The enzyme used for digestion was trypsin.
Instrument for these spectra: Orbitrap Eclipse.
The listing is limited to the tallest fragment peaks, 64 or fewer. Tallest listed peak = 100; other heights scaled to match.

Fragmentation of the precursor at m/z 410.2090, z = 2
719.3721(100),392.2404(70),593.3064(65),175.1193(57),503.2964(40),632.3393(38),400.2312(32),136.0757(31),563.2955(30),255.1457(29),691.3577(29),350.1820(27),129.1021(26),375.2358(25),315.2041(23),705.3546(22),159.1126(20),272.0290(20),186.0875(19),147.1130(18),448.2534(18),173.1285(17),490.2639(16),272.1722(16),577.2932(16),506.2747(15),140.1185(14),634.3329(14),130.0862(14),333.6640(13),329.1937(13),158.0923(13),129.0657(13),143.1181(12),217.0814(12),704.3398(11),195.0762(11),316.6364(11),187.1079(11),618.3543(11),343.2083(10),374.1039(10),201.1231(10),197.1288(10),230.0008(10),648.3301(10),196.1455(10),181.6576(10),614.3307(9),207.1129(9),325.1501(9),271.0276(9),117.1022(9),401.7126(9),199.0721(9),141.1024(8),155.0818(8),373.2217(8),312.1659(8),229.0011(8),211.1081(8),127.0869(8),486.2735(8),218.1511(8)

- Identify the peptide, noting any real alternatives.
  1. GAGAYAGPR	0.99

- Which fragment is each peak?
  b2 at 129.0657 | Imm-Y at 136.0757 | a3 at 158.0923 | y1 at 175.1193 | b3 at 186.0875 | y2-NH3 at 255.1457 | y2 at 272.1722 | y3-NH3 at 312.1659 | y3 at 329.1937 | y4 at 400.2312 | y5 at 563.2955 | y6 at 634.3329 | y7 at 691.3577